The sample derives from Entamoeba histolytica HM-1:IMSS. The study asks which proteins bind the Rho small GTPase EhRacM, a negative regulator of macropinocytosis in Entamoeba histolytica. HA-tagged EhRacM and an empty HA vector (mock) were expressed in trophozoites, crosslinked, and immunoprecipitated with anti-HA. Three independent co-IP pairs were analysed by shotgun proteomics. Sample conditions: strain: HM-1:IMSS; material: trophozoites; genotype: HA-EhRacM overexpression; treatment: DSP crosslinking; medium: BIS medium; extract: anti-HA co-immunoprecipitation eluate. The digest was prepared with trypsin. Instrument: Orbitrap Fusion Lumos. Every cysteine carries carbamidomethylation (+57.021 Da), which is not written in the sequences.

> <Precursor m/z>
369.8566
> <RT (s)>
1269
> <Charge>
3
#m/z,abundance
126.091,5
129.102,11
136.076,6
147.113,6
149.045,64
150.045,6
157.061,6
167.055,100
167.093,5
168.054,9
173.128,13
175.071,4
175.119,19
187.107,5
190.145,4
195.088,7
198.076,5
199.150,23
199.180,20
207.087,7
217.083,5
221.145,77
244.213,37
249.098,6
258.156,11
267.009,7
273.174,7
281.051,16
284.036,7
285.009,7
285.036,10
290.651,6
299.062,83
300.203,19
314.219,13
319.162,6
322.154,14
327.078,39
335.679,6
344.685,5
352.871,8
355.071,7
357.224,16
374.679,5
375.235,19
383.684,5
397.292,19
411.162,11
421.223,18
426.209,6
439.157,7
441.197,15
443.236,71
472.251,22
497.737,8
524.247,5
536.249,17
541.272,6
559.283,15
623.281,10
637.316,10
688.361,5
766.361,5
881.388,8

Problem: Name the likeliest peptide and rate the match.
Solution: IIDEGHPGNR (high, 99%)

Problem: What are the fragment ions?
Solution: 175.119 (y1), 443.236 (y4), 290.651 (y5++), 637.316 (y6), 319.162 (y6++), 766.361 (y7), 383.684 (y7++), 881.388 (y8), 441.197 (y8++), 497.737 (y9++), 426.209 (y4-NH3), 374.679 (y7-H2O++), 199.180 (a2)

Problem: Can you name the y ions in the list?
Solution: y1, y4, y5, y6, y7, y8 and y9.

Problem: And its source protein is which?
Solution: Eukaryotic translation initiation factor eIF-5 (EHI_129770, C4M5Q8), residues 203 to 212.

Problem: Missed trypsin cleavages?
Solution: No, none.